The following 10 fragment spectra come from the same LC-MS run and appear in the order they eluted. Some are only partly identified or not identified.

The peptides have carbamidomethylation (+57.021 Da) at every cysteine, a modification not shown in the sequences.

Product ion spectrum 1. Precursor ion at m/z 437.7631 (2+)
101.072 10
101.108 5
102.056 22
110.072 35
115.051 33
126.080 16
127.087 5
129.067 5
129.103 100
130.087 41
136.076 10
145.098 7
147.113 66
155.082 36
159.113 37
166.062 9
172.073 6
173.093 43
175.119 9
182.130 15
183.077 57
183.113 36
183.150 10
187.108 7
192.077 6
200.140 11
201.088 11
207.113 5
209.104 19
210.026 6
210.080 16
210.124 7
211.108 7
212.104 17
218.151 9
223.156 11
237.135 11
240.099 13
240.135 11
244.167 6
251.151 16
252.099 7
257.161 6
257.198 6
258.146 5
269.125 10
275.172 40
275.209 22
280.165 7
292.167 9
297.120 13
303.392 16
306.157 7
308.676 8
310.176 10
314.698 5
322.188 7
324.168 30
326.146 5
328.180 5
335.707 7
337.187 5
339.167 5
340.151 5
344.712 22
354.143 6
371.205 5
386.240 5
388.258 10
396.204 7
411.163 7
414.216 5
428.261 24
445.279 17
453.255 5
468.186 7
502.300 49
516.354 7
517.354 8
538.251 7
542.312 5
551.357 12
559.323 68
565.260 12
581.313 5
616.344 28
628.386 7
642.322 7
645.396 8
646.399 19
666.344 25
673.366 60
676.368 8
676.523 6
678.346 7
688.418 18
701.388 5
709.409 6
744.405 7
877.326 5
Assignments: nothing assigned
Rank 1: unknown

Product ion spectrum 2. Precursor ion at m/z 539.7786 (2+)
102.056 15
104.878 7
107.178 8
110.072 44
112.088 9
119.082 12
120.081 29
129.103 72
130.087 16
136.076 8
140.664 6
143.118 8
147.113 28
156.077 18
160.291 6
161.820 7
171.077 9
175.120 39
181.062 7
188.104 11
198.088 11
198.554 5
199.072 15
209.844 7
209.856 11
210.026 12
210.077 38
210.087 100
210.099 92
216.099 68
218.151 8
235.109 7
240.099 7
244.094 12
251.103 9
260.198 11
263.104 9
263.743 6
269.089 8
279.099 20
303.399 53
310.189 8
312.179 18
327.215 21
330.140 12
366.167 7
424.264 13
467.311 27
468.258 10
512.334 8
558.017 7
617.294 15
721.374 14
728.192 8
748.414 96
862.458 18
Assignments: nothing assigned
Rank 1: unidentified

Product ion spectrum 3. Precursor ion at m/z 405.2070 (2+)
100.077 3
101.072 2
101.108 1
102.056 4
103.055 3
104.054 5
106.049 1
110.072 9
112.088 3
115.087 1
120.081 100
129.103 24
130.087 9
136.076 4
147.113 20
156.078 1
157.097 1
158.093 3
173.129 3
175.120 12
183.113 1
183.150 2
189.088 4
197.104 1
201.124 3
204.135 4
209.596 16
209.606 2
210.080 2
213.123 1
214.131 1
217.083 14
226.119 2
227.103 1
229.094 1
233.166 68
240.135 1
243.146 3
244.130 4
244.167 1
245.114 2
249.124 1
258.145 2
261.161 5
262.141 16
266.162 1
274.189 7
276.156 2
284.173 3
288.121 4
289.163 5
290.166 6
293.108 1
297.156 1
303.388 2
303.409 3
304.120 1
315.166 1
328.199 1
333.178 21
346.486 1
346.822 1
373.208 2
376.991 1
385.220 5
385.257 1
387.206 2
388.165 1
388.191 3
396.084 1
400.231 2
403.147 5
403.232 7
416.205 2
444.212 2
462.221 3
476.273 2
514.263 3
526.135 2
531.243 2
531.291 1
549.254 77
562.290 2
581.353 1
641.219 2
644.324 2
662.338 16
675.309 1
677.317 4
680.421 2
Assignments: 101.108 [K immonium], 102.056 [E immonium], 120.081 [F immonium], 129.103 [y1-H2O], 130.087 [y1-NH3], 147.113 [y1], 173.129 [internal-IS-CO], 183.113 [internal-IS-H2O], 189.088 [internal-SE-CO], 201.124 [internal-IS], 217.083 [internal-SE], 233.166 [a2], 244.130 [y2-H2O], 245.114 [y2-NH3], 261.161 [b2], 262.141 [y2], 288.121 [internal-SEA], 315.166 [y3-H2O], 333.178 [y3], 403.147 [internal-SEAD], 444.212 [y4-H2O], 462.221 [y4], 531.243 [y5-H2O], 549.254 [y5], 644.324 [y6-H2O], 662.338 [y6]
Rank 1: FISEADK - 95%
PTMs: none
Mass error: +3.4 ppm
Bond coverage: 6 of 6

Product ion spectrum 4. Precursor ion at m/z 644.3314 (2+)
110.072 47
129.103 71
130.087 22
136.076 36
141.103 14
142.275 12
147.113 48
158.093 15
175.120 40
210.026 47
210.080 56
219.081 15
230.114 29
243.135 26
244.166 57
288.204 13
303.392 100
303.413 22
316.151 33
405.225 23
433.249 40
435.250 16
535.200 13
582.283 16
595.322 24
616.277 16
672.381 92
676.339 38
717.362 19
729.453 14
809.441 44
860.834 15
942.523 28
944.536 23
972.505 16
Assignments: 110.072 [H immonium], 136.076 [Y immonium], 158.093 [y1-NH3], 175.120 [y1], 288.204 [y2], 316.151 [b3], 405.225 [y7 2+], 616.277 [b5], 672.381 [y6], 809.441 [y7], 972.505 [y8]
Rank 1: SDIYHGQQAIR - 80%

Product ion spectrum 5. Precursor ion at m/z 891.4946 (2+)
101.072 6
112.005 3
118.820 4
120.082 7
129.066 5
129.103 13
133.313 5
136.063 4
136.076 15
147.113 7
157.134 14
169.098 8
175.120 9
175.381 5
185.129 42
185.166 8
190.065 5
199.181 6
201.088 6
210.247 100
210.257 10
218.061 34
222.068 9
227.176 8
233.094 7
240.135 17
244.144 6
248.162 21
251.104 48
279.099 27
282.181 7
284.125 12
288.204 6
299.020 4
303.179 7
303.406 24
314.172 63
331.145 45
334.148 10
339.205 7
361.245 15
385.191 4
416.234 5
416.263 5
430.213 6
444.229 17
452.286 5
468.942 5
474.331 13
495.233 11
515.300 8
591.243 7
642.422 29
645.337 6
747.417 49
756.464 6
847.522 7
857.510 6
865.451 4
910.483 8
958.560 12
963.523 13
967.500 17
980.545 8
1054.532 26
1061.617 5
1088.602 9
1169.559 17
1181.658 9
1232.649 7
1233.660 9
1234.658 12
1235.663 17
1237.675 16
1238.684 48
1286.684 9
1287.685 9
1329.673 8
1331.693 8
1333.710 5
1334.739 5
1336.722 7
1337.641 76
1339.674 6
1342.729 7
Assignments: nothing assigned
Rank 1: no confident match

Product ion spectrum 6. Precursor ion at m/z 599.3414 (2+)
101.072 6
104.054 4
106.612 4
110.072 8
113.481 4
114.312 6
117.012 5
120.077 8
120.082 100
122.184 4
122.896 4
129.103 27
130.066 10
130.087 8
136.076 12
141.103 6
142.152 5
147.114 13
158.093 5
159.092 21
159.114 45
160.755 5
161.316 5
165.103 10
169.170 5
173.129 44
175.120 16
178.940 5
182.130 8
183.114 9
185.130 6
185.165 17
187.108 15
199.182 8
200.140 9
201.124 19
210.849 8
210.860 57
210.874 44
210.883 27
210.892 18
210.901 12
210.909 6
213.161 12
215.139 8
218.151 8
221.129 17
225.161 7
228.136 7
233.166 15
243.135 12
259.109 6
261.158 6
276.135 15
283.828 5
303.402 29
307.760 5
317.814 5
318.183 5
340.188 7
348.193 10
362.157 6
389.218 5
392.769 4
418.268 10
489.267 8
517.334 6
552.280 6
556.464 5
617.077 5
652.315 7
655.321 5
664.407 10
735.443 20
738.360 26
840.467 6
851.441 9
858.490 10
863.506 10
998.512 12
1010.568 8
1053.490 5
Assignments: nothing assigned
Rank 1: not identified
Some peaks fit a peptide that may have been co-isolated: SIFIWYQNK (2+), giving 147.114 [y1], 201.124 [b2], 348.193 [b3], 552.280 [y4], 738.360 [y5], 851.441 [y6], 998.512 [y7]

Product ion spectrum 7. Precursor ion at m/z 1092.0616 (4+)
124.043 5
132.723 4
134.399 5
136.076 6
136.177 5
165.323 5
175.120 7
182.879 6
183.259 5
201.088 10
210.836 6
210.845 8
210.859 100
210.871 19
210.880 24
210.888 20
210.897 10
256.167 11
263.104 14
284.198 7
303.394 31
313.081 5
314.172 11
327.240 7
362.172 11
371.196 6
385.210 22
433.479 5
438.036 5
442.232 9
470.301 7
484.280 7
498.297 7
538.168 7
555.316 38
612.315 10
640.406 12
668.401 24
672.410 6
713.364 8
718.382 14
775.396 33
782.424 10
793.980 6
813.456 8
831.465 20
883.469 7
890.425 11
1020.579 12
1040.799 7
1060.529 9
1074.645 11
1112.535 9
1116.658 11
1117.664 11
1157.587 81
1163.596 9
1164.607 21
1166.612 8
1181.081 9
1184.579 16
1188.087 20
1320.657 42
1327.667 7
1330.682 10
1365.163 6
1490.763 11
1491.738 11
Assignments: nothing assigned
Rank 1: no confident match

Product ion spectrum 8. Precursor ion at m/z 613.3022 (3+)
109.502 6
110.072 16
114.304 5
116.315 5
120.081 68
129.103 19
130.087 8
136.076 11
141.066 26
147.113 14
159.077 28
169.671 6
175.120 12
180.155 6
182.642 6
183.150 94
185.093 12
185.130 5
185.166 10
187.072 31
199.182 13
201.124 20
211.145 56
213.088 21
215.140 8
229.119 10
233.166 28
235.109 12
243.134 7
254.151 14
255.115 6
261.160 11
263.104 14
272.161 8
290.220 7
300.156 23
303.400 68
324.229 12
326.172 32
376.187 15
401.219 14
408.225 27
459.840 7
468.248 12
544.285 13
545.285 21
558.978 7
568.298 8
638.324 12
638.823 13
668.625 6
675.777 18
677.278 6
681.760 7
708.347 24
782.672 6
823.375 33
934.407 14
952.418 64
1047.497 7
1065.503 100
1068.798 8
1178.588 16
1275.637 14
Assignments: nothing assigned
Rank 1: unidentified

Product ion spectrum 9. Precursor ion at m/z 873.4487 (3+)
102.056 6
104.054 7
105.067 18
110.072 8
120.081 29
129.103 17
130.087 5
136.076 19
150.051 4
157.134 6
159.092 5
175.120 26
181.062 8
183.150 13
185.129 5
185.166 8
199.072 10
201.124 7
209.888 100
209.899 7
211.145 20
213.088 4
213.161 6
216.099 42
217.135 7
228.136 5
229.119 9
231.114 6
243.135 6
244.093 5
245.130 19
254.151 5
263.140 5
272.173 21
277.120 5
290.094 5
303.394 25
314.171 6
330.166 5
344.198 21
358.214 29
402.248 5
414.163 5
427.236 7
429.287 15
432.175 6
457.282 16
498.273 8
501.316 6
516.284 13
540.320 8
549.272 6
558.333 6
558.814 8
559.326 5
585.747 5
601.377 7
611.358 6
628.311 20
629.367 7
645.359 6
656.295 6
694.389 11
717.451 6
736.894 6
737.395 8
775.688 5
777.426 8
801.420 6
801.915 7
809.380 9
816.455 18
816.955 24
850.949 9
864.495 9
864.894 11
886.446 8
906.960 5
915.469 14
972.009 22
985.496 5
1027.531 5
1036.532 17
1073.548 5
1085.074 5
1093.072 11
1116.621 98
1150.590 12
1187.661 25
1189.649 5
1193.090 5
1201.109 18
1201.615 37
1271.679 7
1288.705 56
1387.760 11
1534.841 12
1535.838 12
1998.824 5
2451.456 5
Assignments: nothing assigned
Rank 1: no confident match

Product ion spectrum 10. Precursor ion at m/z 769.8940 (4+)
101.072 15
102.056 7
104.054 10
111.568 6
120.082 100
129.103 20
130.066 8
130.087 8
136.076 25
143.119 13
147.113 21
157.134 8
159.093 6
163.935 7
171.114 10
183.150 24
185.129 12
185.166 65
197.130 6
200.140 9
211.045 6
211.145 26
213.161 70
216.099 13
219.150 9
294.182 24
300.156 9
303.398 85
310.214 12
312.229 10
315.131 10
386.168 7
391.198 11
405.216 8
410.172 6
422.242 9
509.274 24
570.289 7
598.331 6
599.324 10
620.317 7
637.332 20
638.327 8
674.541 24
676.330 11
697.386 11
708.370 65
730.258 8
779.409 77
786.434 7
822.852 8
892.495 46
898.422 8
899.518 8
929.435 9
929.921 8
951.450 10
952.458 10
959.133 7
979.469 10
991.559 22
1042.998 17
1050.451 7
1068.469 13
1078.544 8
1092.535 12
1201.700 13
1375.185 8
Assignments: nothing assigned
Rank 1: no reliable match

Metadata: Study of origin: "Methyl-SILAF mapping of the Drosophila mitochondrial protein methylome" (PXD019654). Sample from Drosophila melanogaster. The study maps mitochondrial protein methylation in Drosophila larvae using stable isotope labelling of amino acids in flies (methyl-SILAF) on holidic food. These runs appear to test whether folate species contribute methyl groups to proteins: larvae were fed heavy-labelled serine and total lysates were compared with a background run. Cleaved with trypsin. Spectra were acquired by HCD fragmentation.